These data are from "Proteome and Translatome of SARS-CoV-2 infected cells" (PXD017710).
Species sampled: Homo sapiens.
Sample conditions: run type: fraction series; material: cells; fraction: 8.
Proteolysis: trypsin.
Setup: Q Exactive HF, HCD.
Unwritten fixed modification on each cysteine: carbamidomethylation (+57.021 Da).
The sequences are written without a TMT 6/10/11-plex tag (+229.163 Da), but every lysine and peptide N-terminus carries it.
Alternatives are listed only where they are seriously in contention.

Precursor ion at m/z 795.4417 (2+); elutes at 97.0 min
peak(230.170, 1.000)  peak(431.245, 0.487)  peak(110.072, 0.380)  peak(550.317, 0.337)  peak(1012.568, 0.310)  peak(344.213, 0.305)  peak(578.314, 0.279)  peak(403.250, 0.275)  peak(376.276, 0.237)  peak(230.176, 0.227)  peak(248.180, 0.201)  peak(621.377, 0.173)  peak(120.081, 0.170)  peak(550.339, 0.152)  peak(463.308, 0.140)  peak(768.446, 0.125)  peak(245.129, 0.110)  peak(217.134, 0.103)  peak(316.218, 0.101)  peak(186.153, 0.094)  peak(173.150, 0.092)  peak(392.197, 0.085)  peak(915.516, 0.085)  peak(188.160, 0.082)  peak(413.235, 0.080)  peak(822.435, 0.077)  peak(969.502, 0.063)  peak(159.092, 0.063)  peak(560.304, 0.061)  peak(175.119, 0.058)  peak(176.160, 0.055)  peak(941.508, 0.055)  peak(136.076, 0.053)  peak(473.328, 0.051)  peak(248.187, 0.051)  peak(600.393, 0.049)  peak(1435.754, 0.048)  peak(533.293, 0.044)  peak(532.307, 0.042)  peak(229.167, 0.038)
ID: NSFPFFASSK
Estimated probability: 99%
Runners-up: nothing close
PTMs: only the fixed ones; Formula: C70[13C]8H114N14[15N]2O19; Theoretical neutral mass: 1588.8655 Da; Cleavages seen: 9 of 9; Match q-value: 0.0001; Protein: Rapamycin-insensitive companion of mTOR (RICTOR, Q6R327); Protein's organism: Homo sapiens
Peak labels: 120.08 is imm. F | 217.13 is int FP-CO | 230.17 is tag ion | 245.13 is int FP | 316.22 is a1 | 344.21 is b1 | 376.28 is y1 | 392.20 is int FPF | 403.25 is a2 | 413.24 is b2-H2O | 431.25 is b2 | 463.31 is y2 | 550.32 is a3 | 550.34 is y3 | 560.30 is b3-H2O | 578.31 is b3 | 621.38 is y4 | 768.45 is y5 | 822.44 is b5 | 915.52 is y6 | 941.51 is a6 | 969.50 is b6 | 1012.57 is y7